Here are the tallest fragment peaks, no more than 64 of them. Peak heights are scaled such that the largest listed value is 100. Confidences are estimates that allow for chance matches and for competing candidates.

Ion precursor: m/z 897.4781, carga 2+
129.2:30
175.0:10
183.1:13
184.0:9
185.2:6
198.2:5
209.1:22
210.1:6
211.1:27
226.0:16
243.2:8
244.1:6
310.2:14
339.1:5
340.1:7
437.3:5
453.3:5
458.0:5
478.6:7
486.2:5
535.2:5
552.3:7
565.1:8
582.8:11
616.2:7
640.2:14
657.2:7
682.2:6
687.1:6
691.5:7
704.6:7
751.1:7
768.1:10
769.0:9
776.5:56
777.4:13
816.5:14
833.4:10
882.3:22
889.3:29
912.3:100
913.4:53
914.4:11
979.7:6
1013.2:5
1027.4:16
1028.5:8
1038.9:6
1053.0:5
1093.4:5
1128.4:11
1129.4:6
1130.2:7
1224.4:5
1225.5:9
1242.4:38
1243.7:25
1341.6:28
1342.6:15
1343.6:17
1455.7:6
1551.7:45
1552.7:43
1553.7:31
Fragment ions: 175.0 y1 +R; 616.2 y5; 912.3 y8 +PQA; 1027.4 y9 +D; 1128.4 y10 +T; 1242.4 y11 +N; 1341.6 y12 +V; 1551.7 y14 +PI; 776.5 y14(2+); 243.2 b2 +NK; 340.1 b3 +P; 453.3 b4 +I; 552.3 b5 +V; 882.3 b8 +NTD; 1224.4 y11-H2O; 1225.5 y11-NH3; 226.0 b2-NH3; 535.2 b5-NH3; 889.3 parent-NH3(2+); 913.4 y8+i; 1028.5 y9+i; 1129.4 y10+i; 1342.6 y12+i; 1552.7 y14+i
Peptide call: NKPIVNTDPQAAELQR, confident, 98%
PTMs: none; Formula: C76H128N24O26; Precursor mass error: -0.8 ppm; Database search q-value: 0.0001; Observed mass: 1792.942 Da; Residues the ladder does not order: N1-K2, P9-A11, A12-Q15

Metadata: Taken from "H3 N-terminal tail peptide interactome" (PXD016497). Source species: Xenopus laevis. Recorded for this sample: material: egg extract; extract: biotinylated H3.3 N-terminal tail peptide pull-down, streptavidin beads. For digestion, trypsin was used. MS2 spectra: HCD, acquired on Orbitrap Fusion. Expect fragment mass errors of up to 0.5 m/z.